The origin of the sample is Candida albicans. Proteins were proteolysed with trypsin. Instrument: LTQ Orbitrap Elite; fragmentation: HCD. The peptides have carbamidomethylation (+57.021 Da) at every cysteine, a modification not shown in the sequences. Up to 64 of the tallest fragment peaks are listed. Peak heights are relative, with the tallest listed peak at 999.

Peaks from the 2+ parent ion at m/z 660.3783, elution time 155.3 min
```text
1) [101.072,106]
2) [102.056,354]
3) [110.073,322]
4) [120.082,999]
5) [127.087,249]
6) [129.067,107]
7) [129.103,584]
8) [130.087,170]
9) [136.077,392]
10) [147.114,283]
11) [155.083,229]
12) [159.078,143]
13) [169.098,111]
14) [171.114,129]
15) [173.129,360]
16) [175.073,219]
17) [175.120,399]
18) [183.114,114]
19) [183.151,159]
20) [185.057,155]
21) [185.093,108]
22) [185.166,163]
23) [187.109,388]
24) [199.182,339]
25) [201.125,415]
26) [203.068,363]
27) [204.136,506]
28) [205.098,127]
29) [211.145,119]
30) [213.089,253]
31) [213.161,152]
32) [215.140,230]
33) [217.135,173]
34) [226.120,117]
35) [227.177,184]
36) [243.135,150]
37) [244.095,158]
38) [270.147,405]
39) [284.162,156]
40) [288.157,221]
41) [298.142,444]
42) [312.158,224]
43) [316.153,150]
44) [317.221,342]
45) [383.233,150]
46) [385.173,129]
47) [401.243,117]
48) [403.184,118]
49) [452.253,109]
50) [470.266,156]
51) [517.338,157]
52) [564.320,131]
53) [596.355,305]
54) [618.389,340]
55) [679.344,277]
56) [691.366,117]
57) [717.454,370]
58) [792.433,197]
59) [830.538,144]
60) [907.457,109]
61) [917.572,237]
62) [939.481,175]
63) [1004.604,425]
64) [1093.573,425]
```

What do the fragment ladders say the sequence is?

The precursor m/z of 660.3783 at charge 2+ translates to a neutral mass of 1318.742 Da.

Reading from the C-terminal end, the y series starts at water plus a proton (19.018):
y1 147.114: +128.096 = K
y2 204.136: +57.022 = G
y3 317.221: +113.085 = L/I
y5 517.338: +200.117 = perhaps L/I + S, or T + V (order unknown)
y6 618.389: +101.051 = T
y7 717.454: +99.065 = V
y8 830.538: +113.084 = L/I
y9 917.572: +87.034 = S
y10 1004.604: +87.032 = S
Whole peptide (MH+) minus the last y ion: 315.15 = a gap, left open

b series | from N-terminus | start H+ (1.007):
b2 203.068: +202.061 = perhaps A + M, or D + S (order unknown)
b3 316.153: +113.085 = L/I
b4 403.184: +87.031 = S

The steps fix (202.061 Da)LSSLVT(200.117 Da)LGK, where a mass stands for residues that they leave open. L is written for L/I.

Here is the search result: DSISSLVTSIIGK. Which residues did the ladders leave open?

202.061 Da is DS, whose residues add up to 202.059.
200.117 Da is SI, whose residues add up to 200.116.
The whole peptide comes to 1318.734 Da, against 1318.742 measured.

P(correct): 99%
Assignments: 129.10 y1-H2O; 130.09 y1-NH3; 147.11 y1; 175.07 a2; 185.06 b2-H2O; 187.11 y2-NH3; 203.07 b2; 204.14 y2; 288.16 a3; 298.14 b3-H2O; 316.15 b3; 317.22 y3; 385.17 b4-H2O; 401.24 internal ISSL; 403.18 b4; 517.34 y5; 618.39 y6; 717.45 y7; 830.54 y8; 917.57 y9; 1004.60 y10